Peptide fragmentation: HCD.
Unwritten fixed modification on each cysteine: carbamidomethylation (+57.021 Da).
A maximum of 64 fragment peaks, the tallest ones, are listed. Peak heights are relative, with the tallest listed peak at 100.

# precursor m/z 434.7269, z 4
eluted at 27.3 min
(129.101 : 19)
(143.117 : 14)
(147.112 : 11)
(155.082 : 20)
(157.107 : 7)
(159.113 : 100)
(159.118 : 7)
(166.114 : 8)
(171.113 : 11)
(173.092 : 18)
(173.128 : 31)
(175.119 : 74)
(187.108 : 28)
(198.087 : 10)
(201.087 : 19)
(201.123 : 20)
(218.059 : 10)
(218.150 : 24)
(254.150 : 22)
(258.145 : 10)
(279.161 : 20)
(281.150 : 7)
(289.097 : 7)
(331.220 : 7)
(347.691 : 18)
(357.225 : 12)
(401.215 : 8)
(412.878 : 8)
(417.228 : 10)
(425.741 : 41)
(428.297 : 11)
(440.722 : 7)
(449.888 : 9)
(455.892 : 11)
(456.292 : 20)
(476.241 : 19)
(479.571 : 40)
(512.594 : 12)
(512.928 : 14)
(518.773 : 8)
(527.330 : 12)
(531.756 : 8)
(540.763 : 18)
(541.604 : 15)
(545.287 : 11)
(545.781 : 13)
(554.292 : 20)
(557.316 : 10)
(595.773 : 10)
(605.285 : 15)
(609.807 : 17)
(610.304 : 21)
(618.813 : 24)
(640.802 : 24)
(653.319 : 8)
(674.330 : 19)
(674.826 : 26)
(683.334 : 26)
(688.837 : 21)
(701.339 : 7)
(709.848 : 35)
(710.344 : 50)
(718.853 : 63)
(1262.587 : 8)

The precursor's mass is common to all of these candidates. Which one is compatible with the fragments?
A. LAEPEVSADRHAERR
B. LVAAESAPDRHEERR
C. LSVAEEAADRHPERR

Candidate C: LSVAEEAADRHPERR. In terms of matched b and y ions, the counts are 4 for A, 4 for B and 18 for C.

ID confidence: 99%
Assigned peaks:
175.119: y(1)
331.220: y(2)
166.114: y(2)^2
557.316: y(4)
279.161: y(4)^2
347.691: y(5)^2
425.741: y(6)^2
518.773: y(8)^2
554.292: y(9)^2
618.813: y(10)^2
412.878: y(10)^3
683.334: y(11)^2
455.892: y(11)^3
718.853: y(12)^2
479.571: y(12)^3
512.594: y(13)^3
541.604: y(14)^3
201.123: b(2)
157.107: y(1)-H2O
417.228: y(6)-NH3^2
545.287: y(9)-H2O^2
545.781: y(9)-NH3^2
609.807: y(10)-H2O^2
610.304: y(10)-NH3^2
674.330: y(11)-H2O^2
674.826: y(11)-NH3^2
709.848: y(12)-H2O^2
710.344: y(12)-NH3^2
173.128: a(2)
143.117: internal VA-CO
159.113: internal SV-CO
171.113: internal VA
173.092: internal AE-CO
187.108: internal SV
201.087: internal AE
258.145: internal SVA
512.928: y(13)^3 iso1